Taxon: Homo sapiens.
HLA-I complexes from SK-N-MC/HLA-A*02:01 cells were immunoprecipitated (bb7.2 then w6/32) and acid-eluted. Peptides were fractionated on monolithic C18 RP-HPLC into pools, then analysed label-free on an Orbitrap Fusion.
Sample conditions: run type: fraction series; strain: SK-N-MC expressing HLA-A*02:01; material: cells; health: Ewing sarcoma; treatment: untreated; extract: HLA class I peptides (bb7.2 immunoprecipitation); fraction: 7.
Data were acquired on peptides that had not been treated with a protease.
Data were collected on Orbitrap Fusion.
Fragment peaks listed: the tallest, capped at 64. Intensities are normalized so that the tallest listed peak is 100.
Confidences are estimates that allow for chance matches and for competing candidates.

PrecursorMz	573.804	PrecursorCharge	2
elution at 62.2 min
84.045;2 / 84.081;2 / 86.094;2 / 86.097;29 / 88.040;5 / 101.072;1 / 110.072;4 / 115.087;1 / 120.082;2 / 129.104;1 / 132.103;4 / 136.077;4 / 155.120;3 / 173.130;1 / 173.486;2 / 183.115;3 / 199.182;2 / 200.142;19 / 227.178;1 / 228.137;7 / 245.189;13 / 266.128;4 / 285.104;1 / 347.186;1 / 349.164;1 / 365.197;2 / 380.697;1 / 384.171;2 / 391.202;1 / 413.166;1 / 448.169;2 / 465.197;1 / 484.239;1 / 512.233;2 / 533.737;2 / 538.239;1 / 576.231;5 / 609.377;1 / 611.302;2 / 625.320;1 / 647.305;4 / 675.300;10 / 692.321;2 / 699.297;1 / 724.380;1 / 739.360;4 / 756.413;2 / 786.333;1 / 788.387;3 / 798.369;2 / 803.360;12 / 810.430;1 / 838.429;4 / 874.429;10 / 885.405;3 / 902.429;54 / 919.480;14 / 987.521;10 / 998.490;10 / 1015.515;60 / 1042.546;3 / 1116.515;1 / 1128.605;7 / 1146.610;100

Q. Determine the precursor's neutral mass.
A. That works out to 1145.593 Da: (m/z − 1.00728) × 2.

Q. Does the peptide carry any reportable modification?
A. Yes, report oxidation on M4.

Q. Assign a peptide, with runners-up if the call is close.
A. NLYM(+15.99)HQVLI
Estimated probability: 0.99
Close rivals: n/a

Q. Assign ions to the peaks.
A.
84.045 → imm(Q-NH3)
86.097 → imm(L/I)
101.072 → imm(Q)
110.072 → imm(H)
132.103 → y1+
136.077 → imm(Y)
200.142 → a2+
227.178 → y2-H2O+
228.137 → b2+
245.189 → y2+
266.128 → int. HQ
285.104 → int. M(+15.99)H
365.197 → int. HQV
391.202 → b3+
413.166 → int. M(+15.99)HQ
448.169 → int. YM(+15.99)H
512.233 → int. M(+15.99)HQV
538.239 → b4+
576.231 → int. YM(+15.99)HQ
609.377 → y5+
611.302 → b5-CH4SO+
647.305 → a5+
675.300 → b5+
739.360 → b6-CH4SO+
756.413 → y6+
786.333 → b6-NH3+
803.360 → b6+
838.429 → b7-CH4SO+
874.429 → a7+
885.405 → b7-NH3+
902.429 → b7+
919.480 → y7+
987.521 → a8+
998.490 → b8-NH3+
1015.515 → b8+
1146.610 → p+

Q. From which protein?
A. F-box only protein 21 (FBXO21, O94952), residues 287 to 295.

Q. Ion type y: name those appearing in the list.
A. y1, y2, y5, y6 and y7.